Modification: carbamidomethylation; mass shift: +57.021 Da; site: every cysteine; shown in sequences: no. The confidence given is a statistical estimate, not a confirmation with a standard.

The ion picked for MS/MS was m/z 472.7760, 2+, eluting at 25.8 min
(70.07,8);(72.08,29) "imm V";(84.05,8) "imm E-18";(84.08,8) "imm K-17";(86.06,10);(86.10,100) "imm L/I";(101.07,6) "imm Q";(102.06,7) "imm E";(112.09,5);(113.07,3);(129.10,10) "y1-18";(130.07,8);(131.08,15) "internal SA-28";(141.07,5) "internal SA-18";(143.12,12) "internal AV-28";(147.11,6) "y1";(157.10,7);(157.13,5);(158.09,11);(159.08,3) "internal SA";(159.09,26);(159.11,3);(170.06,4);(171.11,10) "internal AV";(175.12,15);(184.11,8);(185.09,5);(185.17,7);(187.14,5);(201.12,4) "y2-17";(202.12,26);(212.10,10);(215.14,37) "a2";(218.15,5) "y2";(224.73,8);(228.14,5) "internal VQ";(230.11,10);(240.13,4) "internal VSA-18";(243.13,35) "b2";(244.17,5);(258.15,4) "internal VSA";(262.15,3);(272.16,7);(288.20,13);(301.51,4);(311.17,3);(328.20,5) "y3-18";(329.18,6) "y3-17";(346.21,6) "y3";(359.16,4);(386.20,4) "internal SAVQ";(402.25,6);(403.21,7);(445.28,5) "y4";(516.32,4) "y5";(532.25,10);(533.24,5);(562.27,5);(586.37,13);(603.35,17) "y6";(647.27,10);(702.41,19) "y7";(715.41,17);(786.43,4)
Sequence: IEVSAVQAK
Confidence: 0.99
Molecular formula: C41H73N11O14
Precursor mass error: +3.8 ppm
Bond coverage: 7 of 8
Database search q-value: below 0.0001
Order taken from the database: I1-E2

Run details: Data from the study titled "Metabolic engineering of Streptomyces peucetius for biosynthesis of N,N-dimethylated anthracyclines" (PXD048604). In terms of species, the sample is from Streptomyces peucetius subsp. caesius. enzyme=trypsin. The instrument in this experiment was Q Exactive HF; ions were fragmented by HCD.